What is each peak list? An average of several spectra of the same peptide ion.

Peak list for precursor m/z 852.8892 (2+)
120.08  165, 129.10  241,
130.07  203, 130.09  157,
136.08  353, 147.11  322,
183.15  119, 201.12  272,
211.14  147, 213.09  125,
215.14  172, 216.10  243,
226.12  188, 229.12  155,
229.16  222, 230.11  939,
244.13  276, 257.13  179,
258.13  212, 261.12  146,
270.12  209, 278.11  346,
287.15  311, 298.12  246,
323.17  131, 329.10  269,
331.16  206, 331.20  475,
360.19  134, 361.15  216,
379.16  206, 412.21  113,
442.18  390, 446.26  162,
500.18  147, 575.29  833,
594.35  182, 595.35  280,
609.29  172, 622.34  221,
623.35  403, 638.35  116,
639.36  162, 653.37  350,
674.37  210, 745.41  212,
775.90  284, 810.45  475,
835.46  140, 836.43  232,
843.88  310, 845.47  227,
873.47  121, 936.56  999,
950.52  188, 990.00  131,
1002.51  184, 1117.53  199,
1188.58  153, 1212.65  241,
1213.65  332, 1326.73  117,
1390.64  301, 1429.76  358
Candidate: QWSDADEQAVEDALK
ID confidence: high, 99%
Modifications: none | Formula: C72H109N19O29 | Calculated mass: 1703.7639 Da | Order taken from the database: Q1-W2, S3-D4, V10-E11, D12-L14
Fragment matches: 129.10 (y1-H2O) | 130.09 (y1-NH3) | 147.11 (y1) | 287.15 (a2) | 298.12 (b2-NH3) | 446.26 (y4) | 500.18 (b4-NH3) | 674.37 (y6) | 745.41 (y7) | 843.88 (precursor-H2O++) | 873.47 (y8) | 1002.51 (y9) | 1117.53 (y10) | 1188.58 (y11) | 1390.64 (y13)

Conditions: The analysed material came from Escherichia coli. Note that fragmentation was by HCD.